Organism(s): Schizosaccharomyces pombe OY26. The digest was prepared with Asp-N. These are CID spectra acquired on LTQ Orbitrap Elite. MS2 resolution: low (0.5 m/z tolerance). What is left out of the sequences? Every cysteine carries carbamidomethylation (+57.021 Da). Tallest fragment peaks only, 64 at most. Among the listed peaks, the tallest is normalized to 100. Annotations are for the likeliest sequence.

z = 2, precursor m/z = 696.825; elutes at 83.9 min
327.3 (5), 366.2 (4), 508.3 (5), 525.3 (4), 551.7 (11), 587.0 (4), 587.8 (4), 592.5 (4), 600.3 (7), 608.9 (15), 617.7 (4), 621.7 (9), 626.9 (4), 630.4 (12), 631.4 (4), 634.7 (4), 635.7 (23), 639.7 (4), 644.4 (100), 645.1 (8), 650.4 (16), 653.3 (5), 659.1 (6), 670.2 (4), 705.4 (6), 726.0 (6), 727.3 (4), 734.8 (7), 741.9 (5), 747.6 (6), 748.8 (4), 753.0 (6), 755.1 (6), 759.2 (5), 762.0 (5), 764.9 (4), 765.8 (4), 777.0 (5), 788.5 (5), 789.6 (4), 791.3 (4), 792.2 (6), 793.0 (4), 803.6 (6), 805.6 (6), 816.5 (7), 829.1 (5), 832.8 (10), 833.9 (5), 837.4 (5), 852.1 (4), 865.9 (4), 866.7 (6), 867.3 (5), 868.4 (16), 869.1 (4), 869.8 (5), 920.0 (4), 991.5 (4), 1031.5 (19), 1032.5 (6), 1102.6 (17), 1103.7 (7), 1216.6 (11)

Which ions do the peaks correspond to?
525.3 y5; 366.2 b3; 705.4 b6; 868.4 b7; 1031.5 b8; 1102.6 b9; 551.7 b9 2+; 1216.6 b10; 608.9 b10 2+; 644.4 b11 2+; 508.3 y5-NH3; 670.2 y6-H2O; 630.4 y11-H2O 2+; 1032.5 b8 isotope; 1103.7 b9 isotope

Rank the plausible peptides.
DIHPELYYANAS
Probability: 0.99

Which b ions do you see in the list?
b3, b6, b7, b8, b9, b10 and b11.

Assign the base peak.
That peak, m/z 644.4, is b11 2+: the first 11 residues (DIHPELYYANA), charge 2+.